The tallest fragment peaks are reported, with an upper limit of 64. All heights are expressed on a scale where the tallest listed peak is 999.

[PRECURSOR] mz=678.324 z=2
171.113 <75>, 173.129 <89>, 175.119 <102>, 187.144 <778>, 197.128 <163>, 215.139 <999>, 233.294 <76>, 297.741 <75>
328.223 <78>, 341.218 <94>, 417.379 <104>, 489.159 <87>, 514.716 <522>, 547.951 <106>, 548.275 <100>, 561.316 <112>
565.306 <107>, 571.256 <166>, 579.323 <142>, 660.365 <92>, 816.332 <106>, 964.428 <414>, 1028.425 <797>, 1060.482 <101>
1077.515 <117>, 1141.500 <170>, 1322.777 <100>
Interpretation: TLLPDM[Oxidation]EETYK [0.90]
Formula: C59H94N12O22S
Calculated monoisotopic mass: 1354.6326 Da
Matched intensity: 72%
Bond coverage: 2 of 10
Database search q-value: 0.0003
Source protein: Thiazole synthase (thiG, O67926)
Position in protein: 116-126
Neutral mass: 1354.633 Da
Order taken from the database: T1-L2, P4-K11
Interpreted peaks: b2+ = 215.139, y8+ = 1028.425, a2+ = 187.144, y8++ = 514.716, y8-CH4SO+ = 964.428, y9+ = 1141.500, y9++ = 571.256, b2-H2O+ = 197.128, y9-CH4SO+ = 1077.515, b3+ = 328.223

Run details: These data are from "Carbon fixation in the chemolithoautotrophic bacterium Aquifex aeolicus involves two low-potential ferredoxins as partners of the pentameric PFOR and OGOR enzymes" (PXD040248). The sample originates from Aquifex aeolicus. Digestion was done with trypsin. Instrument: Q Exactive; fragmentation: HCD.